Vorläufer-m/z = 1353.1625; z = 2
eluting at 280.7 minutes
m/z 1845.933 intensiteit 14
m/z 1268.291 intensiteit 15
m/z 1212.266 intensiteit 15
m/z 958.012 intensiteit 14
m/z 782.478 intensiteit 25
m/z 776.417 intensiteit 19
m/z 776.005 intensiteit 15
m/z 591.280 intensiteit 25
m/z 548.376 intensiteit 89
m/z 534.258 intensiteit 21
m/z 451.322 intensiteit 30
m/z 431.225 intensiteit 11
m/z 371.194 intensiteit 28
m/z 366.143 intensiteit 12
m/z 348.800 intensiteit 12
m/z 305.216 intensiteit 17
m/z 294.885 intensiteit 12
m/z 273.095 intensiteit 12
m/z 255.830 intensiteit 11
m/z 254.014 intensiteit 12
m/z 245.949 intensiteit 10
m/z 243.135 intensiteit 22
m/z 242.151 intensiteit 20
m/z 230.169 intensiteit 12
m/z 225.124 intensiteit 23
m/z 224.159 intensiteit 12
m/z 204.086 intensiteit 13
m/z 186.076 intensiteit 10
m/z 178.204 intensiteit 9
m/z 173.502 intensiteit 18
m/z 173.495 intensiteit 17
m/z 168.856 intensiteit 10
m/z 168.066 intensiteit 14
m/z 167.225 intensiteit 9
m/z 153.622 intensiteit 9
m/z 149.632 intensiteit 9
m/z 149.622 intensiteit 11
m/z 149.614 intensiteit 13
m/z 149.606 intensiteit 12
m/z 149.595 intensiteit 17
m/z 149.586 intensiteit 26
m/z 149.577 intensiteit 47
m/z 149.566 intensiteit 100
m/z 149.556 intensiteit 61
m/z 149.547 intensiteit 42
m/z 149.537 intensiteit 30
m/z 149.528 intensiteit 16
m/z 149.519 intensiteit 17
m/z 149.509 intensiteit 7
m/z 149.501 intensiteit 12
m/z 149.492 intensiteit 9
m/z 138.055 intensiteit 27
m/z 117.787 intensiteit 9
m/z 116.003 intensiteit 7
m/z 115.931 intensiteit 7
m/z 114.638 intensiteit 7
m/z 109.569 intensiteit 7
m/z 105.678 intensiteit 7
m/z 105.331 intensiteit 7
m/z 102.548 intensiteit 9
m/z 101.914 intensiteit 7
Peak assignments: y_1 = 451.32, y_2 = 548.38, y_4 = 782.48, b_2 = 243.14, b_3 = 371.19, b_4 = 534.26, b_5 = 591.28, b_2-H2O = 225.12, LAG internal = 242.15, whole tag = 305.22
Peptide: (ac)-SLQYGAEETPLAGSYGAADSFPK(tmtpro) (strong, 90%)
Bond coverage: 7 of 22
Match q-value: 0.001
Species: Mus musculus
Measured neutral mass: 2704.310 Da
Order taken from the database: S1-L2, A6-D19, S20-F21

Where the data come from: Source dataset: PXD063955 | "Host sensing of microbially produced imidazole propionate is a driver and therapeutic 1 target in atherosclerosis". Sample origin: Mus musculus. Digested with trypsin. Instrument and fragmentation method: Orbitrap Fusion, HCD.